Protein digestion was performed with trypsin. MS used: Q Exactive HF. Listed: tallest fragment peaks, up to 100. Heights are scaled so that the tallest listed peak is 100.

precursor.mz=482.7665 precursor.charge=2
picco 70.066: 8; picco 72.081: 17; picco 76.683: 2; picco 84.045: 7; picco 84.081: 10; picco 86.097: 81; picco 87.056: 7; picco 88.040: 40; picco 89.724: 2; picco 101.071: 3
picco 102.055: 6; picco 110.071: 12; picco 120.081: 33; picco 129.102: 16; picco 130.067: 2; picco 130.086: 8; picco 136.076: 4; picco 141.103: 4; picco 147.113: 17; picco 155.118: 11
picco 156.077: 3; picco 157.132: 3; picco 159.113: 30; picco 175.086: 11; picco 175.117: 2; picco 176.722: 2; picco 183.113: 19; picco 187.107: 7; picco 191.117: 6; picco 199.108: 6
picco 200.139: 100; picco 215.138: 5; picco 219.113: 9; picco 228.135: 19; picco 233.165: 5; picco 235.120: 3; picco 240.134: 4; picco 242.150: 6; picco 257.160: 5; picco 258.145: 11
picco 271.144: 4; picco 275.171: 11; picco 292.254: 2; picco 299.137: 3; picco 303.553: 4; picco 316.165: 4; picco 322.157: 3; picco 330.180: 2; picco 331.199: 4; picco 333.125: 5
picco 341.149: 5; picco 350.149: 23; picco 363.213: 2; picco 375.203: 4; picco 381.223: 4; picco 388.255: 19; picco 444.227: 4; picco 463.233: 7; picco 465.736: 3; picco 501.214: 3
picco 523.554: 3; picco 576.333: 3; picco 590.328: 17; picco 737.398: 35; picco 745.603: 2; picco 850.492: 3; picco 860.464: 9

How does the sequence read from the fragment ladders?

The precursor is at m/z 482.7665, its charge is 2+, and its neutral mass is 963.518 Da.

For the y series, read from the C-terminus and start from water plus a proton (19.018):
y1 147.113: +128.095 = K
y2 275.171: +128.058 = Q
y3 388.255: +113.084 = L/I
y? 590.328: +202.073 = a gap that may be A + M, or D + S (this step gives no order)
y? 737.398: +147.070 = F
Delta (MH+ - last y): 227.13 = a gap that may be A + R, or L/I + N, or Q + V (this step gives no order)

b series | from N-terminus | start H+ (1.007):
b2 228.135: +227.128 = a gap that may be A + R, or L/I + N, or Q + V (this step gives no order)
b3 375.203: +147.068 = F

These steps get as far as [gap 227.128]F[gap 202.073]LQK, leaving the gaps open. Read L as L or I.

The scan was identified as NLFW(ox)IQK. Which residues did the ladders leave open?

227.128 Da is NL, whose residues add up to 227.127.
202.073 Da is W(ox), whose residues add up to 202.074.
The peptide's calculated mass is 963.518 Da.

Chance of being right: 0.90
Fragment ions: a2 at 200.139 | imm(L/I) at 86.097 | y5 at 737.398 | imm(F) at 120.081 | FW(ox) internal at 350.149 | y3 at 388.255 | b2 at 228.135 | y4 at 590.328 | y1 at 147.113 | y1-H2O at 129.102 | y2-NH3 at 258.145 | y2 at 275.171 | imm(K-NH3) at 84.081 | y1-NH3 at 130.086 | a1 at 87.056 | LFW(ox) internal at 463.233 | imm(Q-NH3) at 84.045 | IQ internal at 242.150 | y2-H2O at 257.160 | b3 at 375.203 | W(ox)I internal at 316.165 | W(ox)IQ internal at 444.227 | FW(ox)-CO internal at 322.157 | imm(Q) at 101.071